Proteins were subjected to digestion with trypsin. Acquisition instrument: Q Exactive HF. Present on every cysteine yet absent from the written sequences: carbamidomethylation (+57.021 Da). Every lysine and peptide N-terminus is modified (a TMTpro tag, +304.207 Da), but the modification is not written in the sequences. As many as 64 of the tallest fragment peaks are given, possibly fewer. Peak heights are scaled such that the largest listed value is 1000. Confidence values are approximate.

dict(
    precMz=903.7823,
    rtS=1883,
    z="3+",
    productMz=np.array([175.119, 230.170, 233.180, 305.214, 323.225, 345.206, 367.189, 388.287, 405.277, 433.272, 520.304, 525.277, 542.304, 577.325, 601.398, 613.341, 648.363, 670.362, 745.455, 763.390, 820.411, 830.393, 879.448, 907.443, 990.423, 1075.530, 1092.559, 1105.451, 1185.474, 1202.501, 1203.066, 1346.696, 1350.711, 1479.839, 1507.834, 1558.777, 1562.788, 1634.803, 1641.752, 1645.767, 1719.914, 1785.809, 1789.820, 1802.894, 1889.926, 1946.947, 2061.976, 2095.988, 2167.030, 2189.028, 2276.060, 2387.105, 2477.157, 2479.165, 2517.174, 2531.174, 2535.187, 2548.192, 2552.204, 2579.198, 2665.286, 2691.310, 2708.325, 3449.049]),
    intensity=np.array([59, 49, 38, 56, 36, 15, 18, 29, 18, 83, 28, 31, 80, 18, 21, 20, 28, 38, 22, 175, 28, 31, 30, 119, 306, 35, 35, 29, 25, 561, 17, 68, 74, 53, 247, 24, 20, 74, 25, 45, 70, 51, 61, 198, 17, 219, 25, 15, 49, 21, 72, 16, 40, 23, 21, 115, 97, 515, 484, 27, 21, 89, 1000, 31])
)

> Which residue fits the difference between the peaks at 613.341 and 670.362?
Taking the difference yields 57.021, in agreement with glycine (G), residue mass 57.021.

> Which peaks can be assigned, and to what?
mz,ion
175.119,y1
305.214,intact tag
405.277,a1
433.272,b1
520.304,b2
525.277,y5-NH3
542.304,y5
577.325,b3
601.398,internal-PAK
613.341,y6
648.363,b4
670.362,y7
763.390,b5
820.411,b6
830.393,y8
879.448,a7
907.443,b7
990.423,y9
1075.530,b9
1105.451,y10
1185.474,y11-NH3
1202.501,y11
1479.839,a10
1507.834,b10
1634.803,y12
1719.914,b12
1802.894,y14
1889.926,y15
1946.947,y16
2061.976,y17

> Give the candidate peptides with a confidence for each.
QSGADGSPAKPDCCGAPNGVR - 99%

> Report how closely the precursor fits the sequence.
The theoretical value, m/z 903.7825, yields a relative error of -0.2 ppm.

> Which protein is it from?
Sphingosine-1-phosphate phosphatase 1 (Sgpp1, Q99P55), residues 59 to 79.